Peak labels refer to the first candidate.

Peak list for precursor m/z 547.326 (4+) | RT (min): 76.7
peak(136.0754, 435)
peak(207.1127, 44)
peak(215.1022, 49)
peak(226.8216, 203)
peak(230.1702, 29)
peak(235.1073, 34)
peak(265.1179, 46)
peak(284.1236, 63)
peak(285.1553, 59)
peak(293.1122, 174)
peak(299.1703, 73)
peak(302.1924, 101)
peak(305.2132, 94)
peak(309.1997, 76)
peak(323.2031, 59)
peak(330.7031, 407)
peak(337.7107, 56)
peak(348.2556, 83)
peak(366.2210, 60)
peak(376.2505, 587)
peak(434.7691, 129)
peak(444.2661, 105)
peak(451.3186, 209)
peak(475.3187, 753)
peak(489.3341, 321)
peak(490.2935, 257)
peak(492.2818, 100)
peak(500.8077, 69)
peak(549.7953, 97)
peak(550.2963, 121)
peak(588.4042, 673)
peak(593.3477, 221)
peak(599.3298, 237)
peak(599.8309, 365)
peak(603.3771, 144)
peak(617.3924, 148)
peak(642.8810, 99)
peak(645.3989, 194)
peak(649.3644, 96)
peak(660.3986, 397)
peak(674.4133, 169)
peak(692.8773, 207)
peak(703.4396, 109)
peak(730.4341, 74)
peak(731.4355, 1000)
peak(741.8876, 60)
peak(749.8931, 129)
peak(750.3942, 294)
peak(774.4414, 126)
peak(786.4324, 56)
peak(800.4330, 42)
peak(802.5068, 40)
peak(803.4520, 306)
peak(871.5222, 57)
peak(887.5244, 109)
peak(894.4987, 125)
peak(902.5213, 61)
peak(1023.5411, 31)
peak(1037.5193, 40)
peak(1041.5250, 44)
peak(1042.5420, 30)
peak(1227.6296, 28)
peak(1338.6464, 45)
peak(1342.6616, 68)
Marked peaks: 451.32 = y_1 +K(+304.21); 645.40 = y_3 +GH; 323.20 = y_3²⁺; 774.44 = y_4 +E; 887.52 = y_5 +L; 444.27 = y_5²⁺; 500.81 = y_6²⁺ +I; 593.35 = y_8²⁺ +GQ; 642.88 = y_9²⁺ +V; 376.25 = b_1 +(+304.21)-A; 489.33 = b_2 +L; 617.39 = b_3 +Q; 674.41 = b_4 +G; 803.45 = b_5 +E; 902.52 = b_6 +V; 786.43 = b_5-NH3; 348.26 = a_1; 285.16 = int(VGQ); 299.17 = int(LQG); 305.21 = cleaved tag
ID: (+304.21)-ALQGEVVGQILEGHK(+304.21), 0.99
Formula: C85[13C]14H166N22[15N]4O28
Calculated mass: 2185.2716 Da
Share of listed intensity explained: 29%
Species: Bdellovibrio bacteriovorus

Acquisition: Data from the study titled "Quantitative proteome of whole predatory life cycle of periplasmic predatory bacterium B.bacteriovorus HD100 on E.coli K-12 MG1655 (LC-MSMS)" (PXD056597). Organism: Bdellovibrio bacteriovorus HD100. Conditions of this sample: strain: HD100 and K-12 MG1655; material: cell pellet; genotype: wild type; medium: Ca/HEPES buffer. The digest was prepared with trypsin. Measured on Orbitrap Fusion Lumos.